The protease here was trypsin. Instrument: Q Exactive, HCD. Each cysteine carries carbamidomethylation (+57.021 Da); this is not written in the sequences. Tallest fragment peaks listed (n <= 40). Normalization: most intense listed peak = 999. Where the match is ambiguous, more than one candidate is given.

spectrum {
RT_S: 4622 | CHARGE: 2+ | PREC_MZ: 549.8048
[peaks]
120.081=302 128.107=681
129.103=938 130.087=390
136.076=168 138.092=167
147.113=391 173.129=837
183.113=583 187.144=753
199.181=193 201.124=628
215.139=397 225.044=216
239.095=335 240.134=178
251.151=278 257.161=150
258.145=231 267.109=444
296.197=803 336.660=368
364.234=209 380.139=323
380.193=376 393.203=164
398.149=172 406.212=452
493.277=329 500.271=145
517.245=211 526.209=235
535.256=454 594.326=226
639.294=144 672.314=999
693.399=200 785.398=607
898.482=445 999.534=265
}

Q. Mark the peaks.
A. 129.103 (y1-H2O), 130.087 (y1-NH3), 147.113 (y1), 173.129 (a2), 183.113 (b2-H2O), 187.144 (internal-TL-CO), 201.124 (b2), 215.139 (internal-TL), 251.151 (internal-LH), 257.161 (y2-H2O), 258.145 (y2-NH3), 267.109 (internal-HE), 296.197 (b3-H2O), 336.660 (y5++), 364.234 (internal-LLH), 380.139 (internal-HEM-H2O), 380.193 (internal-LHE), 393.203 (y6++), 398.149 (internal-HEM), 406.212 (y3), 493.277 (internal-LLHE), 500.271 (y8++), 517.245 (y4-H2O), 526.209 (internal-HEMQ), 535.256 (y4), 672.314 (y5), 693.399 (b6), 785.398 (y6), 898.482 (y7), 999.534 (y8)

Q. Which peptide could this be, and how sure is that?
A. {"VTLLHEMQK": "99%"}

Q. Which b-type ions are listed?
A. b2 and b6.

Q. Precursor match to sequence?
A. That is an error of +4.3 ppm, since the calculated m/z is 549.8024.

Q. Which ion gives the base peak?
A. m/z 672.314 is assigned as y5, that is, the last 5 residues (HEMQK), charge 1+.